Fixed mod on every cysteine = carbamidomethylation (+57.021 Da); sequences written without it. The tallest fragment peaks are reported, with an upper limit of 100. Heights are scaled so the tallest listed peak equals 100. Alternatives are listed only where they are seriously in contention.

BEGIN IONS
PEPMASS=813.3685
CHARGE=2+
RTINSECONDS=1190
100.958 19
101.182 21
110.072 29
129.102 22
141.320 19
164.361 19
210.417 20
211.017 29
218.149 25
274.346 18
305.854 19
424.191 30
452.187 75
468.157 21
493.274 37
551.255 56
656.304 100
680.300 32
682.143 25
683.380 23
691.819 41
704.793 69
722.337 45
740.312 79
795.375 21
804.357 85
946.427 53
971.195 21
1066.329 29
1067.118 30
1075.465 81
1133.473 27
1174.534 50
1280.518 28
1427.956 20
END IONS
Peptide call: GGEAHVESHGGDFQAK (near certain, 99%)
Modifications: none
Precursor error: -0.3 ppm
Matched intensity: 73%
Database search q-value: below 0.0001
Observed mass: 1624.722 Da
Residues whose order the peaks leave open: G1-E3, S8-H9, G10-D12
Annotated peaks:
ion	m/z
immonium H	110.072
y1-H2O	129.102
y2	218.149
a5	424.191
b5	452.187
y4	493.274
b6	551.255
y12++	656.304
b7	680.300
y13++	691.819
b14++	704.793
y7	722.337
b15++	740.312
precursor-H2O++	804.357
y9	946.427
y10	1075.465
b12	1133.473
y11	1174.534
b13	1280.518

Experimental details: Derived from Marchantia polymorpha. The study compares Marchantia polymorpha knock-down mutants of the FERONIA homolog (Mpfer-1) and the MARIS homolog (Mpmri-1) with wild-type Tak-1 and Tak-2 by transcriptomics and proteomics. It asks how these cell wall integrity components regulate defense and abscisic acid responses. The sample: run type: fraction series; material: thallus with rhizoids; pooled conditions: Tak-1, Tak-2, Mpfer-1, Mpmri-1; extract: strong cation exchange fractionation; fraction: SCX fraction 8. The digest was prepared with trypsin. How were the spectra acquired? On Q Exactive Plus, using HCD.